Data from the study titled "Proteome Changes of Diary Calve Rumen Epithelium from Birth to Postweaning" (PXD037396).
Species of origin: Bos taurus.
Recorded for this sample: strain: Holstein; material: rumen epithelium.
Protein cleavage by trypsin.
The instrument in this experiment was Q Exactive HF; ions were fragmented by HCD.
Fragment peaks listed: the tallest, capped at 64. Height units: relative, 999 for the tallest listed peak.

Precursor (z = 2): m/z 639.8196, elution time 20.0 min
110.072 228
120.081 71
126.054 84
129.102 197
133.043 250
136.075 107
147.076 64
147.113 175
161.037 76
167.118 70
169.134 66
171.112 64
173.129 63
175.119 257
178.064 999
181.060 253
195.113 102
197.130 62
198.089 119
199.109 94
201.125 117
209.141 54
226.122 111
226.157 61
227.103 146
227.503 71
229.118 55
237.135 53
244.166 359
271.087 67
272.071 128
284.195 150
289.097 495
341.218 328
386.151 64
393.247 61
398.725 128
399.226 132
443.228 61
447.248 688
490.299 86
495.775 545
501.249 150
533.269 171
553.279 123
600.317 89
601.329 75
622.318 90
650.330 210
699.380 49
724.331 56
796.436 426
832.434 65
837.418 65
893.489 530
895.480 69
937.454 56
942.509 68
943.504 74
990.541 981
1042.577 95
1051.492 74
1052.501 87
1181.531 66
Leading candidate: C[+57.0215]QPPPVVC[+57.0215]PPK
Match probability: 99%
Mods: carbamidomethylation on C1 and carbamidomethylation on C8
Error: -1.1 ppm
Backbone bonds with an ion: 9 of 10
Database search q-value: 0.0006
Neutral mass: 1277.625 Da
Residues whose order the peaks leave open: C1-Q2
Identified fragments:
| m/z | ion |
|---|---|
| 990.541 | y(9) |
| 447.248 | y(8)(2+) |
| 495.775 | y(9)(2+) |
| 893.489 | y(8) |
| 289.097 | b(2) |
| 796.436 | y(7) |
| 244.166 | y(2) |
| 341.218 | y(3) |
| 133.043 | a(1) |
| 650.330 | internal PPPVVC[+57.0215] |
| 129.102 | y(1)-H2O |
| 147.113 | y(1) |
| 501.249 | y(4) |
| 399.226 | y(7)(2+) M+1 |
| 398.725 | y(7)(2+) |
| 272.071 | b(2)-NH3 |
| 553.279 | internal PPVVC[+57.0215] |
| 195.113 | internal PP |
| 600.317 | y(5) |
| 490.299 | internal PPPVV |
| 167.118 | internal PP-CO |
| 271.087 | b(2)-H2O |
| 169.134 | internal PV-CO |
| 386.151 | b(3) |
| 197.130 | internal PV |
| 393.247 | internal PPVV |
| 226.157 | y(2)-H2O |
| 699.380 | y(6) |